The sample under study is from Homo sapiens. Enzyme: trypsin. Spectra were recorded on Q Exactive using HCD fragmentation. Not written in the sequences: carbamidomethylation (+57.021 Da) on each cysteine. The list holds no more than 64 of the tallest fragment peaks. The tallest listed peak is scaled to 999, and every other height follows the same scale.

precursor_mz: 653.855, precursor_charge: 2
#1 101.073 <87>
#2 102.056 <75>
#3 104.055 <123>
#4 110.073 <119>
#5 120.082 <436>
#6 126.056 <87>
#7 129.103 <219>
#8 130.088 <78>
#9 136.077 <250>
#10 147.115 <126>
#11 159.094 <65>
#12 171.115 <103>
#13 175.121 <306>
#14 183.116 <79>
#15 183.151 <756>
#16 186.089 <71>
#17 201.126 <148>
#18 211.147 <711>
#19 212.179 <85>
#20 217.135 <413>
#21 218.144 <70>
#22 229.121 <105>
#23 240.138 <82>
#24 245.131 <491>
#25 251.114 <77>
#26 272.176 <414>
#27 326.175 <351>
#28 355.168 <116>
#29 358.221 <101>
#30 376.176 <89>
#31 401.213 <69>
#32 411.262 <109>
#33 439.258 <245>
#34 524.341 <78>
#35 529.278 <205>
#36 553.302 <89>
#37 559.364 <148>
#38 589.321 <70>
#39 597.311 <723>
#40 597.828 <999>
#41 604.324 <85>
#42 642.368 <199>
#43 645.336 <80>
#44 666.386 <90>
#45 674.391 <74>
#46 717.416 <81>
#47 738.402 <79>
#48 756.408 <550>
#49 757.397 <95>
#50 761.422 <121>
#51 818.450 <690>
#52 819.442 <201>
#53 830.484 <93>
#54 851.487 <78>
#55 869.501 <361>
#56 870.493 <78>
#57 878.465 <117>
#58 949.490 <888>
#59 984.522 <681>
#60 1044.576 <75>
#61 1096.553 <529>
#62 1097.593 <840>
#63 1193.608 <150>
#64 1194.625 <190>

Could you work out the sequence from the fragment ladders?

Since the precursor at m/z 653.855 has charge 2+, its neutral mass is 1305.695 Da.

y ladder (C-terminus first), start = water + proton (19.018):
y1 175.121: +156.103 = R
y 559.364: +384.243 = an unresolved gap
y 674.391: +115.027 = D
y 761.422: +87.031 = S
y 818.450: +57.028 = G
y 949.490: +131.040 = M
y 1096.553: +147.063 = F
y 1193.608: +97.055 = P
Last y ion to whole peptide (MH+): 113.09 = L/I

b series (read from the N-terminus; start 1.007, a proton):
b2 211.147: +210.140 = a gap (could be L/I + P, in either order)
b3 358.221: +147.074 = F

Reading, N- to C-terminus: LPFMGSD<384.243>R (unresolved stretches are given as masses). Any L could be I.

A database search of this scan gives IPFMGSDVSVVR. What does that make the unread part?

VSVV weighs 384.237, for the gap of 384.243.
Calculated mass 1305.675 Da; observed 1305.695 Da.

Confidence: very strong
Peaks accounted for: imm M = 104.055, imm F = 120.082, y1 = 175.121, a2 = 183.151, b2 = 211.147, b3 = 358.221, internal-PFM = 376.176, y8-NH3++ = 401.213, y5 = 559.364, y11++ = 597.311, precursor-NH3++ = 645.336, y6 = 674.391, y7 = 761.422, y8 = 818.450, y9 = 949.490, y10 = 1096.553, y11 = 1193.608